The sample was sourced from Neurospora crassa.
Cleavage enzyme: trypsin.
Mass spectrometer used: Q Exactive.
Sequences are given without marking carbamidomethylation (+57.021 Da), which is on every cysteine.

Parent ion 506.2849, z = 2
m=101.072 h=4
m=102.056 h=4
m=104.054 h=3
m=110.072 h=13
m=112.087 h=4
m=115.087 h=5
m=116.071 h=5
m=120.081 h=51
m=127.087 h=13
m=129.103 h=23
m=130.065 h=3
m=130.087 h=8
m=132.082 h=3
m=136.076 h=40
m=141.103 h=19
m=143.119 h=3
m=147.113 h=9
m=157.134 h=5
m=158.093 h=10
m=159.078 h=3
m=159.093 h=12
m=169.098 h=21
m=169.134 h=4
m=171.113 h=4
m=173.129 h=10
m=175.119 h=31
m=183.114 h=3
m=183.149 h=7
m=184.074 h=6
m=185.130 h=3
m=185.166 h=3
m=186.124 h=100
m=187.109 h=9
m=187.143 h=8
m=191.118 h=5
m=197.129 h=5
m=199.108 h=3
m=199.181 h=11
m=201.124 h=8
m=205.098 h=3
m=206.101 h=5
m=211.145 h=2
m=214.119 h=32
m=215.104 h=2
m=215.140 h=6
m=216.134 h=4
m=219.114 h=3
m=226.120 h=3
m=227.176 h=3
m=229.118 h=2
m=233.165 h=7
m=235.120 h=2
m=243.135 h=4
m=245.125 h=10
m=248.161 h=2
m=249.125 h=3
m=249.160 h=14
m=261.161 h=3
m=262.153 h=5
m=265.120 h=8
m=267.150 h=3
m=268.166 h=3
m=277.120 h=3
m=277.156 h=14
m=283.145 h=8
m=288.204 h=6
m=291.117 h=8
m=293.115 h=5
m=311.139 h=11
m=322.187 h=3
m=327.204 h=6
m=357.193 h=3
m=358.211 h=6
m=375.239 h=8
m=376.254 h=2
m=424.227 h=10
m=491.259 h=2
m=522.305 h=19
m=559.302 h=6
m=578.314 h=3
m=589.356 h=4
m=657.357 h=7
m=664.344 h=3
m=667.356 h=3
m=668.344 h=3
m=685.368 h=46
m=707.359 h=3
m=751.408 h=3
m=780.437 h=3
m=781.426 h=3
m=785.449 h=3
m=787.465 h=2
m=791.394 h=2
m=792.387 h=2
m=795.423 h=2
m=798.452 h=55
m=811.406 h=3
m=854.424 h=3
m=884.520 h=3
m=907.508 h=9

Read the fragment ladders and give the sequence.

With a charge of 2+, the precursor at m/z 506.2849 amounts to 1010.555 Da as a neutral molecule.

y series from the C-terminal end, starting value H2O + H+ (19.018):
y1 175.119: +156.101 = R
y2 262.153: +87.034 = S
y3 375.239: +113.086 = L/I
y4 522.305: +147.066 = F
y5 685.368: +163.063 = Y
y6 798.452: +113.084 = L/I
Step from the last y ion to MH+: 213.11 = possibly G + R, or N + V

From the N-terminus, the b series, with one proton (1.007) as its origin:
b2 214.119: +213.112 = possibly G + R, or N + V
b3 327.204: +113.085 = L/I

That gives [gap 213.112]LYFLSR; these steps do not settle the rest. Leu and Ile weigh the same, so both are written L.

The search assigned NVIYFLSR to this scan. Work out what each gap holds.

213.112 = NV (calculated 213.111)
Calculated mass 1010.555 Da; observed 1010.555 Da.

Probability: 99%
Labelled peaks: 175.119: y1, 262.153: y2, 375.239: y3, 522.305: y4, 685.368: y5, 798.452: y6, 214.119: b2, 327.204: b3, 158.093: y1-NH3, 245.125: y2-NH3, 358.211: y3-NH3, 667.356: y5-H2O, 668.344: y5-NH3, 780.437: y6-H2O, 781.426: y6-NH3, 186.124: a2, 173.129: int. LS-CO, 183.114: int. LS-H2O, 201.124: int. LS, 233.165: int. FL-CO, 249.160: int. IY-CO, 261.161: int. FL, 277.156: int. IY, 283.145: int. YF-CO, 311.139: int. YF, 424.227: int. IYF, 112.087: immonium R-NH3, 120.081: immonium F, 136.076: immonium Y